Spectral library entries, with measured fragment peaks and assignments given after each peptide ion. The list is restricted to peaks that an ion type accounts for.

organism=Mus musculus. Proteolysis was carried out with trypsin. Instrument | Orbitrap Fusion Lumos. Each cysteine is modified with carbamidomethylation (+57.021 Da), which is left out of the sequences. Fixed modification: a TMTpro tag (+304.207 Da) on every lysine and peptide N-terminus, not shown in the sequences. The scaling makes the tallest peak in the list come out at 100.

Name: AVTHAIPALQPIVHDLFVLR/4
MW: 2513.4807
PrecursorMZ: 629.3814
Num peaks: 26
101.071 9 imm. Q
110.072 100 imm. H
120.081 12 imm. F
141.103 11 int(PA-CO)
169.098 29 int(PA)
175.120 16 y1
183.150 10 int(IP-CO)
211.146 8 int(IP)
282.183 16 int(AIP)
305.217 7 tag ion
348.214 17 b4-H2O 2+
357.218 61 b4 2+
392.737 34 b5 2+
410.245 11 int(PALQ)
449.279 12 b6 2+
450.263 9 y7 2+
475.325 13 b2
533.327 14 b8 2+
558.360 22 b3-H2O
576.370 57 b3
647.428 21 y5
762.447 18 y6
784.466 9 b5
899.519 21 y7
998.588 11 y8
1208.724 41 y10
Match probability: 0.99

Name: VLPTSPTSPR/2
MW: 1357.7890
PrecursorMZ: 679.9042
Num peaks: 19
175.120 30 y1
255.146 43 y2-NH3
272.174 29 y2
305.216 50 tag ion
342.178 19 y3-NH3
359.207 13 y3
376.290 46 a1
404.285 100 b1
517.370 58 b2
540.276 21 y5-NH3
557.307 19 y5
571.279 14 int(PTSPTS)
644.340 17 y6
715.477 13 b4
802.505 27 b5
825.418 18 y8-NH3
842.440 94 y8
938.501 12 y9-NH3
955.525 60 y9
Match probability: 0.99

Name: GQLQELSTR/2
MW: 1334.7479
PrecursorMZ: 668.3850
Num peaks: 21
101.072 20 imm. Q
158.093 25 y1-NH3
175.120 100 y1
259.142 23 y2-NH3
276.168 24 y2
305.217 15 tag ion
362.238 18 b1
363.199 18 y3
371.193 18 int(LQE)
476.286 78 y4
490.296 69 b2
603.382 49 b3
605.327 18 y5
716.362 15 y6-NH3
731.444 45 b4
733.391 16 y6
832.488 21 a5
846.474 23 y7
860.485 66 b5
973.570 14 b6
974.532 18 y8
Match probability: 0.99